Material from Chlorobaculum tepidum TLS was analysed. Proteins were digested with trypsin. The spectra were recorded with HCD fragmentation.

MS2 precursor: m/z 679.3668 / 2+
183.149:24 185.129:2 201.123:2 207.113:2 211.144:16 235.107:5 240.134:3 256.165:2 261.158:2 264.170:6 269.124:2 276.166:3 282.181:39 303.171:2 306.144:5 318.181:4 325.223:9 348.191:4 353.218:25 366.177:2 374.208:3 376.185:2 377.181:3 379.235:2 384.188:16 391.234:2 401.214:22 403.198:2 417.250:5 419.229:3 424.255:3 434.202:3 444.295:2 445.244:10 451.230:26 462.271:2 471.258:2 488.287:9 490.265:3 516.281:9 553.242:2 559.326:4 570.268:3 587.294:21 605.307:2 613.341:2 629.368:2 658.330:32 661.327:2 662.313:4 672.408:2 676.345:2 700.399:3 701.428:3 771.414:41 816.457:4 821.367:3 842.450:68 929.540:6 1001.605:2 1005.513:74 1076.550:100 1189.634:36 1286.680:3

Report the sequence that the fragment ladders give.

Precursor at m/z 679.3668 and 2+, hence neutral mass 1356.719 Da.

The y series goes from the C-terminus, and its starting value is water plus a proton (19.018):
y ion 401.214: +382.196 = residues left unassigned
y ion 587.294: +186.080 = W
y ion 658.330: +71.036 = A
y ion 771.414: +113.084 = L/I
y ion 842.450: +71.036 = A
y ion 1005.513: +163.063 = Y
y ion 1076.550: +71.037 = A
y ion 1189.634: +113.084 = L/I
y ion 1286.680: +97.046 = P
Spacing between the final y ion and MH+: 71.05 = A

b series read N-terminus first; origin at a proton (1.007):
b ion 282.181: +281.174 = residues left unassigned
b ion 353.218: +71.037 = A
b ion 516.281: +163.063 = Y
b ion 700.399: +184.118 = possibly A + L/I

Sequence with mass gaps: APLAYALAW(382.196 Da). Leu and Ile weigh the same, so both are written L.

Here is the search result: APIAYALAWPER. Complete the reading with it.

PER weighs 382.196, for the gap of 382.196.
Its calculated mass is 1356.719 Da, and the precursor gives 1356.719.

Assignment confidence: 0.99
Fragment annotation: 183.149 = internal PI-CO, 185.129 = internal IA, 207.113 = internal AY-CO, 211.144 = internal PI, 235.107 = internal AY, 256.165 = internal ALA, 264.170 = b3-H2O+, 282.181 = b3+, 306.144 = internal AYA, 325.223 = a4+, 348.191 = internal IAY, 353.218 = b4+, 384.188 = y3-NH3+, 401.214 = y3+, 419.229 = internal IAYA, 445.244 = internal PIAY, 488.287 = a5+, 516.281 = b5+, 570.268 = y4-NH3+, 587.294 = y4+, 629.368 = internal PIAYAL, 658.330 = y5+, 672.408 = a7+, 700.399 = b7+, 771.414 = y6+, 842.450 = y7+, 1005.513 = y8+, 1076.550 = y9+, 1189.634 = y10+, 1286.680 = y11+